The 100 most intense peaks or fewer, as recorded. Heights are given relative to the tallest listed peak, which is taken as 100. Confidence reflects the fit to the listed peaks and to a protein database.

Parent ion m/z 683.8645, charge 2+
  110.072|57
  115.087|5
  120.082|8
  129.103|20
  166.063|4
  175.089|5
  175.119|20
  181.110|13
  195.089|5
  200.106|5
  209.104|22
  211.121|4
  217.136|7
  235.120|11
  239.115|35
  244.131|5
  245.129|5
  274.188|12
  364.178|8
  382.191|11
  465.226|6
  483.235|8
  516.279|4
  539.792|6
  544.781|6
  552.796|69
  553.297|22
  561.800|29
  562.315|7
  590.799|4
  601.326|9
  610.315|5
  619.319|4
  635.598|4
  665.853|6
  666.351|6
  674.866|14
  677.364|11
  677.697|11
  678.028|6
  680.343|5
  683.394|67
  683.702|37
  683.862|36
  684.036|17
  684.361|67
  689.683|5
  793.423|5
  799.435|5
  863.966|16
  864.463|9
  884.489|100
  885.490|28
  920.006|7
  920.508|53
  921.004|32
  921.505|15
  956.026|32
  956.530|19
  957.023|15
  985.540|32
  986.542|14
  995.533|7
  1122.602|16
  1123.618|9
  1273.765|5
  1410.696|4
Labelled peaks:
175.119 → y1
274.188 → y2
884.489 → y8
985.540 → y9
1122.602 → y10
561.800 → y10^2+
245.129 → b2
382.191 → b3
483.235 → b4
552.796 → y10-H2O^2+
601.326 → y11-H2O^2+
364.178 → b3-H2O
465.226 → b4-H2O
217.136 → a2
674.866 → prec-H2O^2+
683.862 → prec^2+
211.121 → internal HT-CO
235.120 → internal PH
239.115 → internal HT
110.072 → imm(H)
120.082 → imm(F)
553.297 → y10-H2O^2+ M+1
885.490 → y8 M+1
986.542 → y9 M+1
Assignment: FPHTPELAAEVR
Reliability: very high
Elemental formula: C62H95N17O18 | Precursor mass error: +7.6 ppm | Backbone bonds with an ion: 5 of 11 | Taxon: Acididesulfobacillus acetoxydans | Measured neutral mass: 1365.714 Da

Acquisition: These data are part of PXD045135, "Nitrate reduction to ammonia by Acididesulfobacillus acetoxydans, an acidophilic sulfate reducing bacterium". The sample was sourced from Acididesulfobacillus acetoxydans. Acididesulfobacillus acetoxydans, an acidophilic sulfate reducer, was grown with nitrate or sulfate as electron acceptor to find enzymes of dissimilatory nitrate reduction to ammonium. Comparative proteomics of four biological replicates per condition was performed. Recorded for this sample: strain: DSM 29876; material: cells; medium: anoxic basal medium with glycerol and yeast extract; time: mid-exponential phase; treatment: sulfate as electron acceptor (20 mM sulfate). enzyme=trypsin. Note that the data were acquired on Orbitrap Exploris 480 with HCD fragmentation.